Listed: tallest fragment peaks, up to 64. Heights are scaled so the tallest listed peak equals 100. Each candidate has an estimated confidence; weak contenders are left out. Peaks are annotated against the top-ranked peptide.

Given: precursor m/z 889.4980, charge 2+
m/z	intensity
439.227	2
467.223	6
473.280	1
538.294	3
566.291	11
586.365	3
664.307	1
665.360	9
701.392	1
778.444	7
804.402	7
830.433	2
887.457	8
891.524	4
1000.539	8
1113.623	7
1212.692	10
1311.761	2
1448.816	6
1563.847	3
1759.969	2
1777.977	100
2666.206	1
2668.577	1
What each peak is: 473.280: y4, 586.365: y5, 701.392: y6, 830.433: y7, 887.457: y8, 1000.539: y9, 1113.623: y10, 1212.692: y11, 1311.761: y12, 1448.816: y13, 1563.847: y14, 467.223: b4, 566.291: b5, 665.360: b6, 778.444: b7, 891.524: b8, 439.227: a4, 538.294: a5, 1777.977: p
Best match: TIDHVVILGEDLGQLR
P(correct): 0.99
Alternatives: n/a
Intensity explained: 93%; Bonds covered: 11 of 15; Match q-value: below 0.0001; Precursor neutral mass: 1776.981 Da; Residues whose order the peaks leave open: T1-I2, G13-R16

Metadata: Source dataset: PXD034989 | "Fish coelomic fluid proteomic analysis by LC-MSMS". The enzyme used for digestion was trypsin. Source instrument: timsTOF Pro.